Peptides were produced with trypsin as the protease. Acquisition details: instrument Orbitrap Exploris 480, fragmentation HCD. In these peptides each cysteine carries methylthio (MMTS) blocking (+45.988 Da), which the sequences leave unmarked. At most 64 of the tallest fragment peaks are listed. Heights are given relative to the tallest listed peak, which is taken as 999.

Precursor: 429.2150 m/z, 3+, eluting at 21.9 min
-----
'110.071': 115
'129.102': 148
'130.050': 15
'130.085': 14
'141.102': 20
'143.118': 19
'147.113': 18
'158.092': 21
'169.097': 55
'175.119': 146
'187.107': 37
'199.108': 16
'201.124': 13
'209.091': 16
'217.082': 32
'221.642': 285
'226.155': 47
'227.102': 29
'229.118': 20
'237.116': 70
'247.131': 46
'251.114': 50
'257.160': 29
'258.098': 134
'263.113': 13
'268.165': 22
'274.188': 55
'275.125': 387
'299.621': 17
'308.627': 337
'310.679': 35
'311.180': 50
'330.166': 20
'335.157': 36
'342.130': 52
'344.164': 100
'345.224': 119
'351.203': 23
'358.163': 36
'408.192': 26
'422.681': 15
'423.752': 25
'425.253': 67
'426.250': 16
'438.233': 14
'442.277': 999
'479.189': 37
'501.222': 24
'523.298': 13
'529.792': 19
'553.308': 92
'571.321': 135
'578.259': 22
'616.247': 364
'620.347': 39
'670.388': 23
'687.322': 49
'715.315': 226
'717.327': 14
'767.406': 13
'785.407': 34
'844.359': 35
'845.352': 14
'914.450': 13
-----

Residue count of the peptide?
Residue count: 11.

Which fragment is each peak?
175.12 = y(1); 274.19 = y(2); 345.22 = y(3); 442.28 = y(4); 221.64 = y(4)²⁺; 571.32 = y(5); 670.39 = y(6); 914.45 = y(8); 275.13 = b(2); 501.22 = b(4); 251.11 = b(4)²⁺; 616.25 = b(5); 308.63 = b(5)²⁺; 715.32 = b(6); 358.16 = b(6)²⁺; 844.36 = b(7); 422.68 = b(7)²⁺; 158.09 = y(1)-NH3; 257.16 = y(2)-NH3; 425.25 = y(4)-NH3; 553.31 = y(5)-H2O; 767.41 = y(7)-H2O; 299.62 = b(5)-H2O²⁺; 247.13 = a(2); 687.32 = a(6); 141.10 = internal PA-CO; 169.10 = internal PA; 199.11 = internal PE-CO; 201.12 = internal VE-CO; 209.09 = internal PE-H2O; 227.10 = internal PE; 229.12 = internal VE; 268.17 = internal PAV; 342.13 = internal PED; 479.19 = internal HPED; 110.07 = H immonium

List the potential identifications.
HHPEDVEPAVR
Confidence: near certain, 99%

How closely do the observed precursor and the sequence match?
The m/z calculates to 429.2143, so the error is +1.6 ppm.